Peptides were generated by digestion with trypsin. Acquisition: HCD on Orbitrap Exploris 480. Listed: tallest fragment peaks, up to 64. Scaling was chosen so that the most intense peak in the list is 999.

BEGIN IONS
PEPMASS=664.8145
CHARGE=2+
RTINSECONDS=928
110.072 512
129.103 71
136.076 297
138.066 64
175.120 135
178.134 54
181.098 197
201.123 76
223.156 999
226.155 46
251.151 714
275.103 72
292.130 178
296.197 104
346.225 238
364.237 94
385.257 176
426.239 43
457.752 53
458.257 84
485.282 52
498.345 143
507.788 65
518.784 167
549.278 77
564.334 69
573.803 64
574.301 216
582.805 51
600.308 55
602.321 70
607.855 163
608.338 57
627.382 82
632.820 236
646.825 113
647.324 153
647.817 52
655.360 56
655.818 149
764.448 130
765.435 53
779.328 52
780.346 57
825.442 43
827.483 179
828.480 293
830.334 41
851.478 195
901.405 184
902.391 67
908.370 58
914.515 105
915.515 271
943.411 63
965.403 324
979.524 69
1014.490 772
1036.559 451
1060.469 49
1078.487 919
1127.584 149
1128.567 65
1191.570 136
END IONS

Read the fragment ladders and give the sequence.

The precursor, m/z 664.8145 with charge state 2+, has neutral mass 1327.614 Da.

y ions: C-terminus first, starting mass water plus a proton (19.018):
y1 175.120: +156.102 = R
y? 549.278: +374.158 = a gap (residues unknown)
y? 779.328: +230.050 = a mass that would fit D + D
y? 908.370: +129.042 = E
y? 965.403: +57.033 = G
y? 1078.487: +113.084 = L/I
y? 1191.570: +113.083 = L/I
MH+ - last y ion: 137.05 = H

b series read N-terminus first; origin at a proton (1.007):
b2 251.151: +250.144 = possibly H + L/I
b3 364.237: +113.086 = L/I
b? 780.346: +416.109 = a gap (residues unknown)

Putting the steps together: HLLGE[gap 230.050][gap 374.158]R. This is not a full sequence. Read L as L or I.

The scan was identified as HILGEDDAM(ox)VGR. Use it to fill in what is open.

230.050 Da is DD, whose residues add up to 230.054.
374.158 Da is AM(ox)VG, whose residues add up to 374.162.
Total: 1327.619 Da calculated, 1327.614 Da from the precursor.

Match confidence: 0.90
Fragment assignments: {"imm. H": 110.072, "y1": 175.120, "a2": 223.156, "b2": 251.151, "b3-H2O": 346.225, "b3": 364.237, "y5-CH4SO": 485.282, "y5": 549.278, "y6-CH4SO": 600.308, "prec-CH4SO^2+": 632.820, "b6-H2O": 647.324, "prec-H2O^2+": 655.818, "y7": 779.328, "b7": 780.346, "y9-CH4SO": 901.405, "y8": 908.370, "y9": 965.403, "y10-CH4SO": 1014.490, "y10-H2O": 1060.469, "y10": 1078.487, "y11": 1191.570}
Probably co-isolated: YQGQSHELPIR [z=2] - b2 292.130, y3 385.257, y4 498.345, y5 627.382, y6 764.448, y7 851.478, y9 1036.559